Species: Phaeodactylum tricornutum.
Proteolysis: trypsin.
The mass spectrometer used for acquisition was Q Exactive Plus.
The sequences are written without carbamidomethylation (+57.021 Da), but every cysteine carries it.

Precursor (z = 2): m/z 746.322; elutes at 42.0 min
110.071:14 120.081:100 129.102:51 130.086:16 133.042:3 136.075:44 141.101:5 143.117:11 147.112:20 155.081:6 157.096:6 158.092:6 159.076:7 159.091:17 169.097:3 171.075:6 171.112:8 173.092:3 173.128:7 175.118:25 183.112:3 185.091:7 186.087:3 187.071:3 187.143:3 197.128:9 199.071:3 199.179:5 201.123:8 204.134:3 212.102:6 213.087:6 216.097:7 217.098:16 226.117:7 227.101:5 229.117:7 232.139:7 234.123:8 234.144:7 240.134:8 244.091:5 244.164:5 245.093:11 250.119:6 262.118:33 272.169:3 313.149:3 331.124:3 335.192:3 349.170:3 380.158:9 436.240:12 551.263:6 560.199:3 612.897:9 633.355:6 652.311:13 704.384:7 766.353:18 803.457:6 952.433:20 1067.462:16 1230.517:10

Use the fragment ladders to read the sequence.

The neutral mass is 1490.629 Da for the 2+ precursor at m/z 746.322.

Here is the y series, read from the C-terminus and starting from water plus a proton (19.018):
y1 147.112: +128.094 = K
y2 234.144: +87.032 = S
y3 335.192: +101.048 = T
y4 436.240: +101.048 = T
y5 551.263: +115.023 = D
y6 652.311: +101.048 = T
y7 766.353: +114.042 = N
y8 952.433: +186.080 = W
y9 1067.462: +115.029 = D
y10 1230.517: +163.055 = Y
From the end of the y ladder to the whole peptide (MH+): 261.12 = a gap (could be F + N, in either order)

What the steps support is [gap 261.12]YDWNTDTTSK; they leave the rest open.

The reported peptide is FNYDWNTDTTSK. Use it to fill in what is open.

FN weighs 261.111, for the gap of 261.12.
The peptide's calculated mass is 1490.631 Da.

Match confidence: near certain
Assigned peaks: immonium F (120.081), y1-H2O (129.102), y1-NH3 (130.086), immonium Y (136.075), y1 (147.112), immonium W (159.091), internal NT (216.097), a2 (234.123), y2 (234.144), b2-NH3 (245.093), b2 (262.118), internal NTD (331.124), y3 (335.192), y4 (436.240), y5 (551.263), y6 (652.311), y7 (766.353), y8 (952.433), y9 (1067.462), y10 (1230.517)